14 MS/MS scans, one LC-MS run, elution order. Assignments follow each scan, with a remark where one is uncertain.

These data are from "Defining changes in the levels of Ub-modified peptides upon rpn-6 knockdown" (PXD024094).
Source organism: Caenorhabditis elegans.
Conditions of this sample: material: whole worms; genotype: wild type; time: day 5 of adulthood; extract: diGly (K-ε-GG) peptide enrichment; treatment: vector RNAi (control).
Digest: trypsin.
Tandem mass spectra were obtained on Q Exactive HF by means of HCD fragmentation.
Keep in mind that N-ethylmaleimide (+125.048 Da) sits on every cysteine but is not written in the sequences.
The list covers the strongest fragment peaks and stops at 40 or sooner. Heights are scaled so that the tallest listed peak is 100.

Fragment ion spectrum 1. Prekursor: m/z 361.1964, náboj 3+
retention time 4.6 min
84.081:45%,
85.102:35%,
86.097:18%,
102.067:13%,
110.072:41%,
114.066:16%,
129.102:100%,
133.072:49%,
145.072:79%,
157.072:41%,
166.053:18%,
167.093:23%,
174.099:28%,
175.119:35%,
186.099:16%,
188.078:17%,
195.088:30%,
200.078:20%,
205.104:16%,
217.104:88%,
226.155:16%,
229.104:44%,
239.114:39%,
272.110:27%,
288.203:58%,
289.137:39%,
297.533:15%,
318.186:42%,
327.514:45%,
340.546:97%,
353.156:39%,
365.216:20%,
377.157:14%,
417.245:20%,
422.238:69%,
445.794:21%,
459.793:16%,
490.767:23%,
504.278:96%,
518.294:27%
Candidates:
1. THGGPKSEIR	high
Precursor error: -0.2 ppm
Cleavages seen: 7 of 9
Protein: Superoxide dismutase [Cu-Zn] (sod-1, P34697)
Residues: 92-101
Peaks accounted for:
- 175.12: y_1
- 288.20: y_2
- 417.25: y_3
- 504.28: y_4
- 365.22: y_6²⁺
- 422.24: y_8²⁺
- 490.77: y_9²⁺
- 327.51: y_9³⁺
- 239.11: b_2
- 353.16: b_4
- 84.08: immonium K-NH3
- 86.10: immonium L/I
- 110.07: immonium H

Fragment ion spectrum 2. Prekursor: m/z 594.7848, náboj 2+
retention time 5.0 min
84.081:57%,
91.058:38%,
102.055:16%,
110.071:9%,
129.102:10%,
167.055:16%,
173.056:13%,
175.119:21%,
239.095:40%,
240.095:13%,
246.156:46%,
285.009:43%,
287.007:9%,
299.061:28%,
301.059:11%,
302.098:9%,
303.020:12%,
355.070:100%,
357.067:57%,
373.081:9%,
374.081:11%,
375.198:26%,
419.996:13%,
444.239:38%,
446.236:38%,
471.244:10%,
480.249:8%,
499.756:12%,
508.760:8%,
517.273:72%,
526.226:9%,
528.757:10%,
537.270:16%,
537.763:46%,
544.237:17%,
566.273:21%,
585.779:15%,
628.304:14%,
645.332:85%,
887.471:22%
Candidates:
1. DGEK[GG]QAAEAR	high
Precursor error: +1.7 ppm
Cleavages seen: 9 of 9
Peaks accounted for:
- 175.12: y_1
- 246.16: y_2
- 375.20: y_3
- 446.24: y_4
- 517.27: y_5
- 645.33: y_6
- 887.47: y_7
- 444.24: y_7²⁺
- 508.76: y_8²⁺
- 537.27: y_9²⁺
- 173.06: b_2
- 302.10: b_3
- 544.24: b_4
- 628.30: y_6-NH3
- 499.76: y_8-H2O²⁺
- 528.76: y_9-NH3²⁺
- 526.23: b_4-H2O
- 585.78: prec-H2O²⁺
- 102.06: immonium E

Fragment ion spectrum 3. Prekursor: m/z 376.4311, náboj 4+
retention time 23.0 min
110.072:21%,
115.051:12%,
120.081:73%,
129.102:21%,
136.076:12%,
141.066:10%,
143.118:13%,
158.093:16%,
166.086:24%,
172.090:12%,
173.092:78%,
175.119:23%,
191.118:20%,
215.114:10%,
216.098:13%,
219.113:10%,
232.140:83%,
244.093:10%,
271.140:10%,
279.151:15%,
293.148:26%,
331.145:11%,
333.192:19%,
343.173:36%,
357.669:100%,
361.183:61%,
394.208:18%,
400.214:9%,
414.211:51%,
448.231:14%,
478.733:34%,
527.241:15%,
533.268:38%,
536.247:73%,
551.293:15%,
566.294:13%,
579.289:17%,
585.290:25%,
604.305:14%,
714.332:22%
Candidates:
1. RYQHELEDAEGR	high
Precursor error: +2.9 ppm
Cleavages seen: 9 of 11
Protein: Paramyosin (unc-15, P10567)
Residues: 826-837
Peaks accounted for:
- 175.12: y_1
- 232.14: y_2
- 361.18: y_3
- 448.23: b_3
- 585.29: b_4
- 293.15: b_4²⁺
- 714.33: b_5
- 357.67: b_5²⁺
- 414.21: b_6²⁺
- 478.73: b_7²⁺
- 536.25: b_8²⁺
- 158.09: y_1-NH3
- 215.11: y_2-NH3
- 343.17: y_3-H2O
- 172.09: y_3-H2O²⁺
- 527.24: b_8-H2O²⁺
- 110.07: immonium H
- 136.08: immonium Y

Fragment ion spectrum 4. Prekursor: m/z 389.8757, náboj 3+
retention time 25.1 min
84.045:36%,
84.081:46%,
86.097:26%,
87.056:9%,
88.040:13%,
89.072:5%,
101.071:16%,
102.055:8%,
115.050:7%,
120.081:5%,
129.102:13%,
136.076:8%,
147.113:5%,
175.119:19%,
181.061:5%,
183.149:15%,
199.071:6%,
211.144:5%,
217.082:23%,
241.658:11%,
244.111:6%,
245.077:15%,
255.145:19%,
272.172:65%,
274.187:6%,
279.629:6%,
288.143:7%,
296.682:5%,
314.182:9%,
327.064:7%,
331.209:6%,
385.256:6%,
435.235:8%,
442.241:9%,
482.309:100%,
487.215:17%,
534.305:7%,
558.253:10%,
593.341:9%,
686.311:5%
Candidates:
1. DEK[GG]AQPIPR	high
Precursor error: +0.8 ppm
Cleavages seen: 7 of 8
Protein: Sodium: Neurotransmitter symporter Family (snf-1, O44752)
Residues: 586-594
Peaks accounted for:
- 175.12: y_1
- 272.17: y_2
- 385.26: y_3
- 482.31: y_4
- 241.66: y_4²⁺
- 245.08: b_2
- 487.22: b_3
- 244.11: b_3²⁺
- 558.25: b_4
- 279.63: b_4²⁺
- 686.31: b_5
- 255.15: y_2-NH3
- 593.34: y_5-NH3
- 88.04: a_1
- 217.08: a_2
- 183.15: int PI-CO
- 211.14: int PI
- 314.18: int K[GG]A
- 442.24: int K[GG]AQ
- 84.05: immonium E-H2O
- 86.10: immonium L/I
- 101.07: immonium Q
- 102.06: immonium E

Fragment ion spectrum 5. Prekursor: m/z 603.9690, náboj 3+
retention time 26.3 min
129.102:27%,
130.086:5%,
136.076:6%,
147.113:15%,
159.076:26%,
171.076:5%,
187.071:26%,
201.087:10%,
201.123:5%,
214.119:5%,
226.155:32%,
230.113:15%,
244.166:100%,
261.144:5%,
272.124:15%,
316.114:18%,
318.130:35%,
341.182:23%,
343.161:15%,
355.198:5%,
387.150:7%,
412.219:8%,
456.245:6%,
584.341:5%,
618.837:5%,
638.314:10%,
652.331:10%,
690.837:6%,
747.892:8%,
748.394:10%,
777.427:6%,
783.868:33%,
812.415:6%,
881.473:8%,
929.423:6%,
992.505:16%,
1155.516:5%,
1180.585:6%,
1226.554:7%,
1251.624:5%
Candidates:
1. DAEASTPKEPEAPKDPK	high
Precursor error: +3.3 ppm
Cleavages seen: 8 of 16
Protein: Calponin homology domain-containing protein (chdp-1, P91027)
Residues: 89-105
Peaks accounted for:
- 147.11: y_1
- 244.17: y_2
- 584.34: y_5
- 881.47: y_8
- 747.89: y_14²⁺
- 812.42: y_15²⁺
- 187.07: b_2
- 316.11: b_3
- 387.15: b_4
- 929.42: b_9
- 1155.52: b_11
- 1226.55: b_12
- 783.87: b_15²⁺
- 129.10: y_1-H2O
- 130.09: y_1-NH3
- 226.16: y_2-H2O
- 341.18: y_3-H2O
- 992.51: y_9-H2O
- 159.08: a_2
- 201.09: int AE
- 272.12: int AEA
- 355.20: int PKE
- 412.22: int APKD
- 456.25: int TPKE
- 638.31: int PEAPKD
- 652.33: int PKEPEA
- 748.39: y_14²⁺ iso1

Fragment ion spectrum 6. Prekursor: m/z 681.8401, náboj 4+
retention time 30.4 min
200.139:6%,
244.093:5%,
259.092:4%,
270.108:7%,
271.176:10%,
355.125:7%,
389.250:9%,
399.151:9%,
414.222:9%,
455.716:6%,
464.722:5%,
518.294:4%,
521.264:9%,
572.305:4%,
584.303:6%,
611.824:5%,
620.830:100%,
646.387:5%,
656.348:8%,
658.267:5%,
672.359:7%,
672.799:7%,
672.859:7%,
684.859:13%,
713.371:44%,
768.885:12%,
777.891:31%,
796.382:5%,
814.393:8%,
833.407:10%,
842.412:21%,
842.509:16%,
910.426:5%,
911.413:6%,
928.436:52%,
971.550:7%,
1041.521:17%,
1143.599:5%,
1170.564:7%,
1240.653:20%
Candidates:
1. KAAPTDETNIEEGGAPGDEPVKEK[GG]K	high
Precursor error: +2.3 ppm
Cleavages seen: 17 of 24
Protein: Caveolin-1 (cav-1, Q94051)
Residues: 51-75
Peaks accounted for:
- 389.25: y_2
- 518.29: y_3
- 646.39: y_4
- 842.51: y_6
- 971.55: y_7
- 1143.60: y_9
- 572.31: y_9²⁺
- 1240.65: y_10
- 620.83: y_10²⁺
- 414.22: y_10³⁺
- 656.35: y_11²⁺
- 684.86: y_12²⁺
- 713.37: y_13²⁺
- 777.89: y_14²⁺
- 842.41: y_15²⁺
- 200.14: b_2
- 271.18: b_3
- 584.30: b_6
- 814.39: b_8
- 928.44: b_9
- 464.72: b_9²⁺
- 1041.52: b_10
- 521.26: b_10²⁺
- 1170.56: b_11
- 611.82: y_10-H2O²⁺
- 768.89: y_14-H2O²⁺
- 833.41: y_15-H2O²⁺
- 796.38: b_8-H2O
- 910.43: b_9-H2O
- 911.41: b_9-NH3
- 455.72: b_9-H2O²⁺
- 244.09: int EGG
- 259.09: int EE
- 270.11: int PGD
- 399.15: int PGDE
- 658.27: int PTDETN

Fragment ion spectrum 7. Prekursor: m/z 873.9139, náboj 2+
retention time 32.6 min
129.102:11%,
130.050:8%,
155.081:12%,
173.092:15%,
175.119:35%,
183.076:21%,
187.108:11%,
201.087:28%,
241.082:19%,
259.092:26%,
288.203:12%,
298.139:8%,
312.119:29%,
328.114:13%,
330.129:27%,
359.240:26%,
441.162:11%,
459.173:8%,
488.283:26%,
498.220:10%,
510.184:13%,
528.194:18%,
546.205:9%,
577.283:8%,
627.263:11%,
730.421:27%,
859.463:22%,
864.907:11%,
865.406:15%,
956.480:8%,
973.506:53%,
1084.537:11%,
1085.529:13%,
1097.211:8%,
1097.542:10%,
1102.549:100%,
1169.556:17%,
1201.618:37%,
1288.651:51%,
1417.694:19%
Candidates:
1. EAEESVENEK[GG]EAIR	high
Precursor error: +3.7 ppm
Cleavages seen: 12 of 13
Protein: Inheritance of peroxisomes protein 1 (spg-20, O44735)
Residues: 98-111
Peaks accounted for:
- 175.12: y_1
- 288.20: y_2
- 359.24: y_3
- 488.28: y_4
- 730.42: y_5
- 859.46: y_6
- 973.51: y_7
- 1102.55: y_8
- 1201.62: y_9
- 1288.65: y_10
- 1417.69: y_11
- 201.09: b_2
- 330.13: b_3
- 459.17: b_4
- 546.21: b_5
- 956.48: y_7-NH3
- 1084.54: y_8-H2O
- 1085.53: y_8-NH3
- 183.08: b_2-H2O
- 312.12: b_3-H2O
- 441.16: b_4-H2O
- 528.19: b_5-H2O
- 627.26: b_6-H2O
- 173.09: a_2
- 864.91: prec-H2O²⁺
- 187.11: int SV
- 241.08: int EE-H2O
- 259.09: int EE
- 865.41: prec-H2O²⁺ iso1

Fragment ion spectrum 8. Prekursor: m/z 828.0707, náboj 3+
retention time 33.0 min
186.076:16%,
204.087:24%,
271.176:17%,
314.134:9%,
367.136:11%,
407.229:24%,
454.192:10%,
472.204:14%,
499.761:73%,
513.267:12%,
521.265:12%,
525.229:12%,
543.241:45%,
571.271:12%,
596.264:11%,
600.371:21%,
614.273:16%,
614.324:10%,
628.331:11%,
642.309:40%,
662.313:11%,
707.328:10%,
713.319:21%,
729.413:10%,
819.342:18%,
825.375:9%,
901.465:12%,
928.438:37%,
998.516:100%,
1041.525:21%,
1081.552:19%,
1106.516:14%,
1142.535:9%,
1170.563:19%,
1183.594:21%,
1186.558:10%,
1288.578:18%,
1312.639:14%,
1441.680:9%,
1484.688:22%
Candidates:
1. KAAPTDETNIEEGGAPGDEPVKEK	fairly high
Precursor error: +1.3 ppm
Cleavages seen: 10 of 23
Protein: Caveolin-1 (cav-1, Q94051)
Residues: 51-74
Peaks accounted for:
- 600.37: y_5
- 729.41: y_6
- 901.47: y_8
- 998.52: y_9
- 499.76: y_9²⁺
- 1183.59: y_12
- 1312.64: y_13
- 1441.68: y_14
- 1106.52: y_21²⁺
- 271.18: b_3
- 928.44: b_9
- 1041.53: b_10
- 521.27: b_10²⁺
- 1170.56: b_11
- 707.33: b_14²⁺
- 1484.69: b_15
- 314.13: int PTD

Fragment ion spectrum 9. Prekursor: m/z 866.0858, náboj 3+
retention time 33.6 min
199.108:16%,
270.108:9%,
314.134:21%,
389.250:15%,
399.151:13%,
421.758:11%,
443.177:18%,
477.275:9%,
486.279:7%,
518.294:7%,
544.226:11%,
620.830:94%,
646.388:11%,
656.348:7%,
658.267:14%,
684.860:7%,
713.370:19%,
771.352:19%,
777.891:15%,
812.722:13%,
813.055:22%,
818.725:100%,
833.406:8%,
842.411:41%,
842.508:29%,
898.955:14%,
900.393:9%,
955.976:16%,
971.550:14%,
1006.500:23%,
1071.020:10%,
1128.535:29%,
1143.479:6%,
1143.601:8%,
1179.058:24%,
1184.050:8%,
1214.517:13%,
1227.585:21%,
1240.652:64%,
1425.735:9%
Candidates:
1. AAPTDETNIEEGGAPGDEPVKEK[GG]K	medium
2. AAPTDETNIEEGGAPGDEPVKEKK[GG]	very low
Protein: Caveolin-1 (cav-1, Q94051)
Residues: 52-75
Peaks accounted for, taking the likeliest candidate:
- 389.25: y_2
- 518.29: y_3
- 646.39: y_4
- 842.51: y_6
- 421.76: y_6²⁺
- 971.55: y_7
- 486.28: y_7²⁺
- 1143.60: y_9
- 1240.65: y_10
- 620.83: y_10²⁺
- 656.35: y_11²⁺
- 684.86: y_12²⁺
- 1425.74: y_13
- 713.37: y_13²⁺
- 777.89: y_14²⁺
- 842.41: y_15²⁺
- 898.96: y_16²⁺
- 955.98: y_17²⁺
- 1006.50: y_18²⁺
- 1071.02: y_19²⁺
- 1128.54: y_20²⁺
- 1179.06: y_21²⁺
- 1227.59: y_22²⁺
- 818.73: y_22³⁺
- 477.28: y_7-H2O²⁺
- 833.41: y_15-H2O²⁺
- 199.11: int PT
- 270.11: int PGD
- 314.13: int PTD
- 399.15: int PGDE
- 443.18: int PTDE
- 544.23: int PTDET
- 658.27: int PTDETN

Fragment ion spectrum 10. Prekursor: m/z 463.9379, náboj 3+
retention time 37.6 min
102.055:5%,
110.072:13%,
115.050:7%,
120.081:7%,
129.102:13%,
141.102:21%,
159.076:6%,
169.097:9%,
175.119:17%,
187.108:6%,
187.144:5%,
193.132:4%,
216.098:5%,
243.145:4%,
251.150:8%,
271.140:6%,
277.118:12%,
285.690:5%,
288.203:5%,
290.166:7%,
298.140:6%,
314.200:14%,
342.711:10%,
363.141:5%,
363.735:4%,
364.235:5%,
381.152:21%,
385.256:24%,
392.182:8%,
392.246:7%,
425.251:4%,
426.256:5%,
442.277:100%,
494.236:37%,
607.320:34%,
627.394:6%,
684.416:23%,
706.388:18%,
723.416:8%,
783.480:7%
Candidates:
1. NEHLIVK[GG]GPIR	high
Precursor error: +2.2 ppm
Cleavages seen: 8 of 10
Protein: Small ribosomal subunit protein uS10 (rps-20, Q8WQA8)
Residues: 44-54
Peaks accounted for:
- 175.12: y_1
- 288.20: y_2
- 385.26: y_3
- 193.13: y_3²⁺
- 442.28: y_4
- 684.42: y_5
- 342.71: y_5²⁺
- 783.48: y_6
- 392.25: y_6²⁺
- 381.15: b_3
- 494.24: b_4
- 607.32: b_5
- 706.39: b_6
- 425.25: y_4-NH3
- 363.14: b_3-H2O
- 216.10: a_2
- 251.15: int HL
- 364.24: int HLI
- 102.06: immonium E
- 110.07: immonium H

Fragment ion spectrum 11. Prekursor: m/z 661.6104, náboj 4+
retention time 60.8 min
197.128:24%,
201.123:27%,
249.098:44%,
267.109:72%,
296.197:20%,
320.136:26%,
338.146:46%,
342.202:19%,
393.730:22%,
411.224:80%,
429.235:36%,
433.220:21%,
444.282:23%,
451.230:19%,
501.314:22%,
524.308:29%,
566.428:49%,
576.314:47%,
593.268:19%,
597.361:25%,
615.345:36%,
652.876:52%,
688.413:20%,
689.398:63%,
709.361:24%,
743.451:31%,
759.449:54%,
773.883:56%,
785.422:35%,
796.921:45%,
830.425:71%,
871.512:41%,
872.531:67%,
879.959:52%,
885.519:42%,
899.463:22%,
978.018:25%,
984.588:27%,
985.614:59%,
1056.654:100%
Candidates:
1. LPEHVIPVVIEETEK[GG]KDEPSLK	low
2. LPEHVIPVVIEETEKK[GG]DEPSLK	very low
Protein: 63 kDa sperm flagellar membrane protein (CELE_ZC247.1, G5EBP5)
Peaks accounted for, taking the likeliest candidate:
- 444.28: y_4
- 709.36: y_11²⁺
- 773.88: y_12²⁺
- 830.43: y_13²⁺
- 879.96: y_14²⁺
- 978.02: y_16²⁺
- 576.31: b_5
- 689.40: b_6
- 393.73: b_7²⁺
- 885.52: b_8
- 984.59: b_9
- 296.20: int PVV
- 342.20: int VIE

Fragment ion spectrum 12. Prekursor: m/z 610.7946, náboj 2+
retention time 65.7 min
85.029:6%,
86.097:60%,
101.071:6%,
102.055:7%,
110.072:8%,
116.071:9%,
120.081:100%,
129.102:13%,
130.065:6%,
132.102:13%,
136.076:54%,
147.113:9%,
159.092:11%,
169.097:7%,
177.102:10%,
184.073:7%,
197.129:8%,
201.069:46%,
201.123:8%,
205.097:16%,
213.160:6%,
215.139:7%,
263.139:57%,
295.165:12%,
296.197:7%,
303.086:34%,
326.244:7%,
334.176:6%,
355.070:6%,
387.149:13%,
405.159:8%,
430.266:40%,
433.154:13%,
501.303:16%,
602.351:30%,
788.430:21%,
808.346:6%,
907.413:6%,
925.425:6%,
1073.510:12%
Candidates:
1. FGCWTAPSVK	high
Precursor error: +4.1 ppm
Cleavages seen: 7 of 9
Protein: Lysozyme-like protein 7 (lys-7, O16202)
Residues: 229-238
Peaks accounted for:
- 147.11: y_1
- 430.27: y_4
- 501.30: y_5
- 602.35: y_6
- 788.43: y_7
- 1073.51: y_9
- 205.10: b_2
- 433.15: b_3
- 129.10: y_1-H2O
- 177.10: a_2
- 405.16: a_3
- 120.08: immonium F
- 159.09: immonium W

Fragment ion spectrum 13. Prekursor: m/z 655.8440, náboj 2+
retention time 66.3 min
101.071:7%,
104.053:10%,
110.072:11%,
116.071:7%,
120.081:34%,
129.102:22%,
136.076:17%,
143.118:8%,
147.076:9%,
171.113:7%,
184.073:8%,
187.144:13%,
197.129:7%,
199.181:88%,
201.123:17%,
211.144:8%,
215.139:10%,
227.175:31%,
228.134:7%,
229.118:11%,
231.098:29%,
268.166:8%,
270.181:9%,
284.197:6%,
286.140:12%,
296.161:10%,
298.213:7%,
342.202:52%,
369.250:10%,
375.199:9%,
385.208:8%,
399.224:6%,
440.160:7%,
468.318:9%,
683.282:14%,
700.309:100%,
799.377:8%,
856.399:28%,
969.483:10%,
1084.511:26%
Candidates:
1. LIDIGVPCNNK	high
Precursor error: +2.6 ppm
Cleavages seen: 6 of 10
Protein: Small ribosomal subunit protein uS2 (rps-0, P46769)
Residues: 156-166
Peaks accounted for:
- 375.20: y_3
- 700.31: y_5
- 799.38: y_6
- 856.40: y_7
- 969.48: y_8
- 1084.51: y_9
- 227.18: b_2
- 342.20: b_3
- 129.10: y_1-H2O
- 683.28: y_5-NH3
- 199.18: a_2
- 143.12: int IG-CO
- 171.11: int IG
- 197.13: int VP
- 201.12: int ID-CO
- 229.12: int ID
- 270.18: int IGV
- 286.14: int DIG
- 385.21: int DIGV
- 399.22: int IDIG
- 440.16: int PCN

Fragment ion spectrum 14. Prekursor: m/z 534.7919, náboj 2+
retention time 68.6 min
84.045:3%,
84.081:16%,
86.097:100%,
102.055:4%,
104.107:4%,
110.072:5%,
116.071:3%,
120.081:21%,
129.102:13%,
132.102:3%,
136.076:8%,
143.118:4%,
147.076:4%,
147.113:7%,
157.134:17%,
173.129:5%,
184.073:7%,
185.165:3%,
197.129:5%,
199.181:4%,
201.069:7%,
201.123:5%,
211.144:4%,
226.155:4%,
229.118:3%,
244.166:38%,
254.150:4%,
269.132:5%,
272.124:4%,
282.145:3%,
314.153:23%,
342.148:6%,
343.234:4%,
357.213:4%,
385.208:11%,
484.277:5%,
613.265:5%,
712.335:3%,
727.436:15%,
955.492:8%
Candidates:
1. LCGVDLVPK	high
Precursor error: +0.7 ppm
Cleavages seen: 6 of 8
Protein: Calponin-homology (CH) domain-containing protein (fln-1, U4PBJ9)
Residues: 671-679
Peaks accounted for:
- 147.11: y_1
- 244.17: y_2
- 343.23: y_3
- 727.44: y_7
- 955.49: y_8
- 342.15: b_2
- 613.27: b_5
- 129.10: y_1-H2O
- 226.16: y_2-H2O
- 314.15: a_2
- 197.13: int VP
- 201.12: int DL-CO
- 229.12: int DL
- 272.12: int GVD
- 385.21: int GVDL
- 84.08: immonium K-NH3
- 86.10: immonium L/I